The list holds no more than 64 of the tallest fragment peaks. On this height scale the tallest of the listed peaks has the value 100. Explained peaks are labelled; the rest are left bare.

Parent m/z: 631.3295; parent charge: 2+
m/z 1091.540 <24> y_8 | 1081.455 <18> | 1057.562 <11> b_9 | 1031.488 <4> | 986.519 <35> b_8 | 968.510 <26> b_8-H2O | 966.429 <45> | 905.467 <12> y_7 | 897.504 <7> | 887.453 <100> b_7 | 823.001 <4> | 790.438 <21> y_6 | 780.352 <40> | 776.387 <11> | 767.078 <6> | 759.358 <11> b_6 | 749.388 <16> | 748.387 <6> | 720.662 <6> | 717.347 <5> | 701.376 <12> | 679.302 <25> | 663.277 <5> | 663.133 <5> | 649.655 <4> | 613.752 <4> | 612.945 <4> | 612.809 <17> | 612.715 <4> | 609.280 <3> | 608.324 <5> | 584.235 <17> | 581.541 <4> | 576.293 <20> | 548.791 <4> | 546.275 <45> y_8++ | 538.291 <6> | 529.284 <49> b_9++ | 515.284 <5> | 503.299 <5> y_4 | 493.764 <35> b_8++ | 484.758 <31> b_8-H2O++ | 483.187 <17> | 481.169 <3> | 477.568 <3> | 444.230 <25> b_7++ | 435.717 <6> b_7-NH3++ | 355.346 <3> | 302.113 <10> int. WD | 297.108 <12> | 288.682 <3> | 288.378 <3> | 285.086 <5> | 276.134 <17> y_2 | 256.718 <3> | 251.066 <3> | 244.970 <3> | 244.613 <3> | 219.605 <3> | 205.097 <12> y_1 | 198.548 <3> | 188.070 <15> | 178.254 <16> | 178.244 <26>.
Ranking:
  AVWDRMKVAW - near certain, 99%
Mods: none; Mass error: +0.6 ppm; Cleavages seen: 7 of 9; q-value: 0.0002; Protein match: Holocytochrome c-type synthase (HCCS, P53701); Position in protein: 254-263; Neutral mass: 1260.644 Da; Order not shown by the fragments: A1-V2, R5-M6
Another precursor seems to contribute: HTDDPLTWDY (2+), giving 297.108: y_2 | 483.187: y_3 | 584.235: y_4 | 679.302: b_6 | 780.352: b_7 | 966.429: b_8 | 1081.455: b_9

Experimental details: The sample under study is from Homo sapiens. Sample conditions: material: CD34-enriched hematopoietic progenitor cells from mobilized blood; clinical group: benign (no hematological malignancy); extract: HLA class I peptides (W6/32 immunoaffinity); method: nano-LC-MS/MS, Orbitrap Fusion Lumos, CID, positive. Take into account that no protease digestion was applied to these peptides. The peptide ions were fragmented by CID.